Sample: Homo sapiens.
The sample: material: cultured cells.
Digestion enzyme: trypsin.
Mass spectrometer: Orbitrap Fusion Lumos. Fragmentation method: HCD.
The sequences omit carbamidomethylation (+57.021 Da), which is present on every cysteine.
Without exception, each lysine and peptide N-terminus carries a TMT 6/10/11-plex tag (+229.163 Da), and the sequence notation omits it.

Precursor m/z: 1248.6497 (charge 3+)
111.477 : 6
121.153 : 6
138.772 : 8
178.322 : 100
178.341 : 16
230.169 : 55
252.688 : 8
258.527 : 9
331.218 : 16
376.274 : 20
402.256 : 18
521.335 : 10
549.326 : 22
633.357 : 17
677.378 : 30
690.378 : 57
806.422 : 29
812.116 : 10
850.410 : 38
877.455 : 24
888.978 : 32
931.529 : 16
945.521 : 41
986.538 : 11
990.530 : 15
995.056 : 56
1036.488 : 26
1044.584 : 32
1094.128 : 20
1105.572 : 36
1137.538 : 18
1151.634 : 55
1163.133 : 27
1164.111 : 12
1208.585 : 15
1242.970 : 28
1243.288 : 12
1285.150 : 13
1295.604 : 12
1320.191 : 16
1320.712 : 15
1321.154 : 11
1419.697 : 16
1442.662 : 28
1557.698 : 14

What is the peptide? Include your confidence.
TAFQEALDAAGDKLVVVDFSATWCGPCK (prob. 99%)

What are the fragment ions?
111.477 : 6 [?]
121.153 : 6 [?]
138.772 : 8 [?]
178.322 : 100 [?]
178.341 : 16 [?]
230.169 : 55 [intact tag]
252.688 : 8 [?]
258.527 : 9 [?]
331.218 : 16 [b_1]
376.274 : 20 [y_1]
402.256 : 18 [b_2]
521.335 : 10 [?]
549.326 : 22 [b_3]
633.357 : 17 [y_3]
677.378 : 30 [b_4]
690.378 : 57 [y_4]
806.422 : 29 [b_5]
812.116 : 10 [?]
850.410 : 38 [y_5]
877.455 : 24 [b_6]
888.978 : 32 [b_13++]
931.529 : 16 [?]
945.521 : 41 [b_14++]
986.538 : 11 [b_15-NH3++]
990.530 : 15 [?]
995.056 : 56 [b_15++]
1036.488 : 26 [y_6]
1044.584 : 32 [b_16++]
1094.128 : 20 [b_17++]
1105.572 : 36 [b_8]
1137.538 : 18 [y_7]
1151.634 : 55 [b_18++]
1163.133 : 27 [y_16++]
1164.111 : 12 [?]
1208.585 : 15 [y_8]
1242.970 : 28 [precursor-NH3+++]
1243.288 : 12 [?]
1285.150 : 13 [?]
1295.604 : 12 [y_9]
1320.191 : 16 [y_20++]
1320.712 : 15 [?]
1321.154 : 11 [?]
1419.697 : 16 [b_12]
1442.662 : 28 [y_10]
1557.698 : 14 [y_11]

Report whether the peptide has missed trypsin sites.
n = 1; after K13.